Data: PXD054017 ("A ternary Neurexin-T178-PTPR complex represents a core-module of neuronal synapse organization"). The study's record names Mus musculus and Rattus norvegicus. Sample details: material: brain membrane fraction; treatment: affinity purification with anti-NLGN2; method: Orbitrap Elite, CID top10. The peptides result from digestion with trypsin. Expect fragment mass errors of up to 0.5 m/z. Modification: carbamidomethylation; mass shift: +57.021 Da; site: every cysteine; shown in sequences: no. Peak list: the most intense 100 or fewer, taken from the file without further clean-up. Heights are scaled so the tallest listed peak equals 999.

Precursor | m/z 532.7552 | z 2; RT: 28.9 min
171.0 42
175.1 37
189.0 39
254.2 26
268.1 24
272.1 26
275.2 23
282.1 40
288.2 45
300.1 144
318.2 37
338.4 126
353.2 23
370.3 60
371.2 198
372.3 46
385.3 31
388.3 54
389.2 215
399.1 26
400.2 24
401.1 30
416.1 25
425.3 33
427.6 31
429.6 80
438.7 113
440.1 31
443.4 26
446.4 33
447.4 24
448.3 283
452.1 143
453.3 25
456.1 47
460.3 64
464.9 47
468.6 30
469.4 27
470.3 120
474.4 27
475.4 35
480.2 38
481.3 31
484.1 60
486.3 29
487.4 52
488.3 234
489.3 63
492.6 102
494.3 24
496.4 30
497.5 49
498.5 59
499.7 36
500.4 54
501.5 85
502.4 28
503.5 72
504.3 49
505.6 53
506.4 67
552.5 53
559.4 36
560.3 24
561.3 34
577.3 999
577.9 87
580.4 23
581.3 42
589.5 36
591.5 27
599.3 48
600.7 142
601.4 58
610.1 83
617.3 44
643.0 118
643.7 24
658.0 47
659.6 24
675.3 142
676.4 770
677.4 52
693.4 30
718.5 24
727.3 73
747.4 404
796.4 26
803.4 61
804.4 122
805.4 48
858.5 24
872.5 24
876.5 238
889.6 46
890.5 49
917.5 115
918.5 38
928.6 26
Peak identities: 175.1 y1 +R | 288.2 y2 +L | 448.3 y3 +C | 577.3 y4 +E | 676.4 y5 +V | 747.4 y6 +A | 876.5 y7 +E | 438.7 y7^2 | 318.2 b3 +STE | 389.2 b4 +A | 488.3 b5 +V | 617.3 b6 +E | 858.5 y7-18 | 171.0 b2-18 | 300.1 b3-18 | 371.2 b4-18 | 470.3 b5-18 | 599.3 b6-18 | 872.5 b8-18 | 372.3 b4-18 M+1 | 677.4 y5 M+1
Plausible peptides:
1) STEAVECLR [firm]
PTMs: only the fixed ones
Mass error: -0.9 ppm
Intensity explained: 51%
Cleavages seen: 7 of 8
Residues the ladder does not order: S1-T2